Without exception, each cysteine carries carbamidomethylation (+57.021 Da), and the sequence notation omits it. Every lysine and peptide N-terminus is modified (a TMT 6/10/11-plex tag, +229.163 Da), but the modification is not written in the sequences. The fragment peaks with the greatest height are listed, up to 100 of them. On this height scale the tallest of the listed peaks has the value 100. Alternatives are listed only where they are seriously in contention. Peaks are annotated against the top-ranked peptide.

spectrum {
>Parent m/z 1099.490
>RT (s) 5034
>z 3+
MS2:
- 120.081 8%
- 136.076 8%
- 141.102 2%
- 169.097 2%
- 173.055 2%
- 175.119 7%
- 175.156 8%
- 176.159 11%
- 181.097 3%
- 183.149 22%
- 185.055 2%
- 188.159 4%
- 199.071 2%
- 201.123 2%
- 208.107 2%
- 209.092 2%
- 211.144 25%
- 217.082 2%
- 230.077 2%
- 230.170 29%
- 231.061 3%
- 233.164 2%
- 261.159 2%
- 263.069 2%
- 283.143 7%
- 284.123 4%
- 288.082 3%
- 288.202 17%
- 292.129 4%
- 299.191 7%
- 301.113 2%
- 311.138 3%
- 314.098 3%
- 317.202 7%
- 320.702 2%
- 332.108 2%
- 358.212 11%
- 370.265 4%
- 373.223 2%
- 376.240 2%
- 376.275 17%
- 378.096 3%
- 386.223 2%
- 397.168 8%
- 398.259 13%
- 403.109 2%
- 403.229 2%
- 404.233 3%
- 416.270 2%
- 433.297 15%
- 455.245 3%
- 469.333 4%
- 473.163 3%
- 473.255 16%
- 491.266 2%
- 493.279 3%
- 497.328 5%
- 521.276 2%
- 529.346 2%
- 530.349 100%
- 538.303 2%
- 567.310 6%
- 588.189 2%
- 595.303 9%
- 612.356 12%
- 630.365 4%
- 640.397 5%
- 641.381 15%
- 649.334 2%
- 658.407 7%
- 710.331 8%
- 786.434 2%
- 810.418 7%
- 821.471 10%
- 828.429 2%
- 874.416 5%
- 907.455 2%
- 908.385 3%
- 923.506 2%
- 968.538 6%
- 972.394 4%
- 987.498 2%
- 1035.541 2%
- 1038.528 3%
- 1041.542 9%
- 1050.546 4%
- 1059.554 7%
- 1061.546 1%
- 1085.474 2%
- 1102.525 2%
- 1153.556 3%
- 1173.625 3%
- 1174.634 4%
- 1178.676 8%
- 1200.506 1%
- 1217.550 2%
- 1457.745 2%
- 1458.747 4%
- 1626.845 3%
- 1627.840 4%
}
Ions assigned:
- y1, 376.275
- y2, 433.297
- y3, 530.349
- y4, 658.407
- y5, 821.471
- y6, 968.538
- y8, 1178.676
- b1, 397.168
- b3, 595.303
- b4, 710.331
- b6, 972.394
- b7, 1085.474
- b8, 1200.506
- y2-NH3, 416.270
- y4-H2O, 640.397
- y4-NH3, 641.381
- b2-H3PO4, 398.259
- b3-H3PO4, 497.328
- b4-H3PO4, 612.356
- b6-H3PO4, 874.416
- b7-H3PO4, 987.498
- b8-H3PO4, 1102.525
- b9-H3PO4, 1217.550
- a3, 567.310
- int. AP-CO, 141.102
- int. AP, 169.097
- int. DG, 173.055
- int. PL-CO, 183.149
- int. DT-H2O, 199.071
- int. PL, 211.144
- int. DT, 217.082
- int. DN, 230.077
- int. DD, 231.061
- int. LF-CO, 233.164
- int. LF, 261.159
- int. DM(+15.99), 263.069
- int. FY-CO, 283.143
- int. DDG, 288.082
- int. YQ, 292.129
- int. DNA, 301.113
- int. FY, 311.138
- int. DDT-H2O, 314.098
- int. DDT, 332.108
- int. PLF, 358.212
- int. DM(+15.99)D, 378.096
- int. DDGD, 403.109
- int. PLFY, 521.276
- int. PLFYQ, 649.334
- immonium F, 120.081
- immonium Y, 136.076
- cleaved tag, 230.170
Ranked matches:
  S(+79.97)VVDM(+15.99)DLDDTDDGDDNAPLFYQPGK	very strong
PTMs: phosphorylation on S1 and oxidation on M5; Elemental formula: C132[13C]8H213N30[15N]2O55PS; Calculated mass: 3295.4521 Da; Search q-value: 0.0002; Protein: E3 ubiquitin-protein ligase UBR5 (UBR5, O95071); Protein positions: 2486-2510; Residues the ladder does not order: M5-D6, D9-A17, P18-L19

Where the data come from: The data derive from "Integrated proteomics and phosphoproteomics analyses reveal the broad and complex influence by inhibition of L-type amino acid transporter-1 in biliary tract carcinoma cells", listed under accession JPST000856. Taxon: Homo sapiens. Sample conditions: strain: KKU-100; material: biliary tract cancer cells; extract: IMAC phosphopeptide enrichment. The proteins were cleaved with trypsin. Measured on Q Exactive.